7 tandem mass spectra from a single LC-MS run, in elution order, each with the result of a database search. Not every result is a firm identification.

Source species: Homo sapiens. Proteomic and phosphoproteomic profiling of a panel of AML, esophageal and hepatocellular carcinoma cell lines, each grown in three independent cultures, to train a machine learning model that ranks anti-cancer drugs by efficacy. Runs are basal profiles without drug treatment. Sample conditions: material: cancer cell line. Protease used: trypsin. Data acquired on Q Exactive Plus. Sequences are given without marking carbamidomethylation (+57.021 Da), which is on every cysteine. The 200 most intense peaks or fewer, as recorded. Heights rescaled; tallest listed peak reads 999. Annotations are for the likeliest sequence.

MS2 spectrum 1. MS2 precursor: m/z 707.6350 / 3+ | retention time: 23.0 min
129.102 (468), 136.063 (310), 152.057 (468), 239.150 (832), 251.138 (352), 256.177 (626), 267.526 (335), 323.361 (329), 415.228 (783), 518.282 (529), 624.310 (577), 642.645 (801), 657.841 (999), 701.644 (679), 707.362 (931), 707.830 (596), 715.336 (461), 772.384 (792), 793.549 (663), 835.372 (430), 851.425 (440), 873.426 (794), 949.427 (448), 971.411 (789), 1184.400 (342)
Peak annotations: 518.282 -> y4+; 971.411 -> y8+; 256.177 -> b2+; 835.372 -> b7+; 949.427 -> b8+; 129.102 -> y1-H2O+; 772.384 -> y7-H3PO4+; 873.426 -> y8-H3PO4+; 239.150 -> b2-NH3+; 624.310 -> b6-H3PO4+
Best candidate: VRPSS(ph)DLNNSTGQS(ph)PHHK
Confidence in the match: 55%
Could also be: VRPS(ph)SDLNNSTGQS(ph)PHHK (prob. 35%)
The fragments leave the site open.

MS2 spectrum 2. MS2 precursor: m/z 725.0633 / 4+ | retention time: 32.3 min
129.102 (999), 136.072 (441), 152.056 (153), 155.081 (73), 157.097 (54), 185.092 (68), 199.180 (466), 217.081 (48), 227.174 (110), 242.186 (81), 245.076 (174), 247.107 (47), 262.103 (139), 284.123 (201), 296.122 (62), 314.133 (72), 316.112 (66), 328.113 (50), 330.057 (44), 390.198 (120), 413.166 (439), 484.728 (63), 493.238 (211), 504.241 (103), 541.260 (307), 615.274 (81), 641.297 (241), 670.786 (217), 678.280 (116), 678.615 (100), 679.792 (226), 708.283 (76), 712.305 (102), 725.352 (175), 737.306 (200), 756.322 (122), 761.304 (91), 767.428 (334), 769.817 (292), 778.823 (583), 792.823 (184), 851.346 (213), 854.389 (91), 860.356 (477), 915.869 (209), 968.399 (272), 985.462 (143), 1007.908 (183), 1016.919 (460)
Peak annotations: 262.103 -> y2+; 390.198 -> y3+; 504.241 -> y4+; 641.297 -> y5+; 756.322 -> y6+; 985.462 -> y8+; 493.238 -> y8++; 615.274 -> y10++; 679.792 -> y11++; 737.306 -> y12++; 227.174 -> b2+; 767.428 -> b7+; 245.076 -> y2-NH3+; 484.728 -> y8-NH3++; 670.786 -> y11-H2O++; 778.823 -> y13-H3PO4++; 860.356 -> y14-H3PO4++; 968.399 -> y16-H3PO4++; 1016.919 -> y17-H3PO4++; 199.180 -> a2+; 155.081 -> int(PG); 157.097 -> int(PS-CO); 185.092 -> int(PS); 217.081 -> int(SE); 242.186 -> int(LK); 284.123 -> int(PGE); 296.122 -> int(EPS-H2O); 314.133 -> int(EPS); 316.112 -> int(GEE); 413.166 -> int(PGEE)
Best candidate: LLKPGEEPSEYT(ph)DEEDTKDHNKQD
Confidence in the match: 95%
Elemental formula: C118H182N31O52P | Order not shown by the fragments: K3-E7, P8-T12, E15-D16, T17-K18, Q23-D24

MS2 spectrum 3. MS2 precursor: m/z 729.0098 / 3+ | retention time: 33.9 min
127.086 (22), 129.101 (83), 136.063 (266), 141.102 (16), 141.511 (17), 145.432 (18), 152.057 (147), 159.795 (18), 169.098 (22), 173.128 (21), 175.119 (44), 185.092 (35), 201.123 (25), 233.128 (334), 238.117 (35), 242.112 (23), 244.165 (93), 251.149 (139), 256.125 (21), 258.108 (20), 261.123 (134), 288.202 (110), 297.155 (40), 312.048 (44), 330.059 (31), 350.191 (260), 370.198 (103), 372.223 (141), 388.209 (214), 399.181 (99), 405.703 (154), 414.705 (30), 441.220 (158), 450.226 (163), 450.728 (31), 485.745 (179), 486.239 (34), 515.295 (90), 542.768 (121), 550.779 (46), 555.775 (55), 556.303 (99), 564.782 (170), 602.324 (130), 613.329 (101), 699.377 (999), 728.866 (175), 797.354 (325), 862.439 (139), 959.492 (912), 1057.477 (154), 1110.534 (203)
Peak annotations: 175.119 -> y1+; 288.202 -> y2+; 797.354 -> y7+; 399.181 -> y7++; 1057.477 -> y9+; 251.149 -> b2+; 388.209 -> b3+; 556.303 -> b5+; 414.705 -> b8++; 450.226 -> b9++; 485.745 -> b10++; 564.782 -> b12++; 515.295 -> y5-H3PO4+; 602.324 -> y6-H3PO4+; 699.377 -> y7-H3PO4+; 350.191 -> y7-H3PO4++; 862.439 -> y8-H3PO4+; 959.492 -> y9-H3PO4+; 370.198 -> b3-H2O+; 405.703 -> b8-H2O++; 441.220 -> b9-H2O++; 1110.534 -> b12-H2O+; 555.775 -> b12-H2O++; 141.102 -> int(PA-CO); 169.098 -> int(PA); 185.092 -> int(PS); 233.128 -> int(PY-CO); 261.123 -> int(PY); 297.155 -> int(PAQ); 450.728 -> b9++ M+1
Best candidate: LHHPAQGSAAGTPYPSSAS(ph)LR
Confidence in the match: 55%
Could also be: LHHPAQGSAAGTPYPSS(ph)ASLR (prob. 40%); LHHPAQGSAAGTPYPS(ph)SASLR (prob. 5%)
The fragments leave the site open.

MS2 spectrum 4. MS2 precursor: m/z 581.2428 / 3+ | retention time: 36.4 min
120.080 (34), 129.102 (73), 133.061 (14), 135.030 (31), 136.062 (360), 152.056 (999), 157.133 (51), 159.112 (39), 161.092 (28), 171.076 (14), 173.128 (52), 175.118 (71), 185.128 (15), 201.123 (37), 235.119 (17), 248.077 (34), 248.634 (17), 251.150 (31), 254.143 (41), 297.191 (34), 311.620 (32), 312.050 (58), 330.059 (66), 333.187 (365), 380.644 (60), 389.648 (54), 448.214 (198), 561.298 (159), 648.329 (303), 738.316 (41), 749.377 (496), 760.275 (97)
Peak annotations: 175.118 -> y1+; 333.187 -> y3+; 448.214 -> y4+; 561.298 -> y5+; 648.329 -> y6+; 749.377 -> y7+; 311.620 -> b6-H3PO4++; 173.128 -> int(VT-CO); 201.123 -> int(VT)
Best candidate: S(ph)RTAS(ph)GSSVTSLDGTR
Confidence in the match: 20%
Could also be: S(ph)RTASGSS(ph)VTSLDGTR (prob. 10%); S(ph)RTASGS(ph)SVTSLDGTR (prob. 10%); SRT(ph)AS(ph)GSSVTSLDGTR (prob. 10%)
The fragments leave the site open.

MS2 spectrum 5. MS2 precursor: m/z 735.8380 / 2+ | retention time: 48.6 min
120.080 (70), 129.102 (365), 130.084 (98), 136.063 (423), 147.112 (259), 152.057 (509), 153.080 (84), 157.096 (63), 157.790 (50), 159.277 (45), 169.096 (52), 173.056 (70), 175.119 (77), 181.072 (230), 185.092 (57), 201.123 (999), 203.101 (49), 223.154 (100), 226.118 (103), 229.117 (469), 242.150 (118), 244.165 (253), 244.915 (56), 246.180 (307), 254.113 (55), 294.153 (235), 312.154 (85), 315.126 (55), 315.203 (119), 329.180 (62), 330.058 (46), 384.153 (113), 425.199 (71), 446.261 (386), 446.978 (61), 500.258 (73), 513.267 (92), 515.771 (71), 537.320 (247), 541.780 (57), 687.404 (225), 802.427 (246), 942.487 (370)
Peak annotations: 147.112 -> y1+; 246.180 -> y2+; 446.261 -> y4+; 687.404 -> y6+; 802.427 -> y7+; 229.117 -> b2+; 129.102 -> y1-H2O+; 130.084 -> y1-NH3+; 942.487 -> y9-H3PO4+; 312.154 -> b3-H2O+; 201.123 -> a2+; 185.092 -> int(TT-H2O); 203.101 -> int(TT); 242.150 -> int(QI); 315.126 -> int(ADQ)
Best candidate: DITTS(ph)ADQIAEVK
Confidence in the match: 90%
Elemental formula: C58H100N15O27P | Order not shown by the fragments: D1-I2, T3-A6, Q8-I9, A10-E11

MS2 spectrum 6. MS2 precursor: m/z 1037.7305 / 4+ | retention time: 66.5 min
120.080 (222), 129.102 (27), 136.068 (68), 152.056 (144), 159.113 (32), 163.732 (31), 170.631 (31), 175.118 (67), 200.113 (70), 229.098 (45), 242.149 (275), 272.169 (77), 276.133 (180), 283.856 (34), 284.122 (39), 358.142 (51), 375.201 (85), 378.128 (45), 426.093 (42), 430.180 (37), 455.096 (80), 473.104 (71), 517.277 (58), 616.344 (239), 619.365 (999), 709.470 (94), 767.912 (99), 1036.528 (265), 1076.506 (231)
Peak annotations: 175.118 -> y1+; 619.365 -> y5+; 1076.506 -> y18++; 242.149 -> b2+; 517.277 -> b4+; 616.344 -> b5+; 229.098 -> int(PM); 276.133 -> int(QF); 284.122 -> int(PEG); 358.142 -> int(PME); 375.201 -> int(FQV); 120.080 -> imm F
Best candidate: LQFQVPEGLCASS(ph)PTLTSPMEYPS(ph)PVNSLHTPPLHR
Confidence in the match: 10%
Could also be: LQFQVPEGLCASSPTLTS(ph)PMEYPS(ph)PVNSLHTPPLHR (prob. 10%); LQFQVPEGLCASS(ph)PTLTSPMEYPSPVNSLHT(ph)PPLHR (prob. 5%); LQFQVPEGLCASS(ph)PTLTSPMEYPSPVNS(ph)LHTPPLHR (prob. 5%)
The fragments leave the site open.

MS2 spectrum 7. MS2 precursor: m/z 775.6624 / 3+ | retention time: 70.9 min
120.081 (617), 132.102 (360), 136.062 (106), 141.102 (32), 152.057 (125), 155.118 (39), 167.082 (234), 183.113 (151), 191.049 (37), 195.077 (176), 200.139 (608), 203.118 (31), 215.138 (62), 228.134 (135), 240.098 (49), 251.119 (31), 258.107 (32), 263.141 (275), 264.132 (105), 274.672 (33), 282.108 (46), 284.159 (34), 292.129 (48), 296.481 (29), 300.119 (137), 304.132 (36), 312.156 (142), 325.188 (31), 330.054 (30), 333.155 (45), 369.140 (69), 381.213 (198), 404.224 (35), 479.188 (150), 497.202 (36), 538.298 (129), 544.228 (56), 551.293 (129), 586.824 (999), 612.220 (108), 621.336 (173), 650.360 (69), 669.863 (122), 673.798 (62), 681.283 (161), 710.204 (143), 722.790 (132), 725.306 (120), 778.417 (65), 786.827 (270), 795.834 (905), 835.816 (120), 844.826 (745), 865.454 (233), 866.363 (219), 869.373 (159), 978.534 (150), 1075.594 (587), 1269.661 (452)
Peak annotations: 132.102 -> y1+; 263.141 -> y2+; 228.134 -> b2+; 325.188 -> b3+; 200.139 -> a2+; 120.081 -> imm F
Best candidate: NLPSDS(ph)QDLGQHGLEEDFML
Confidence in the match: 30%
Could also be: NLPS(ph)DSQDLGQHGLEEDFML (prob. 30%)
The fragments leave the site open.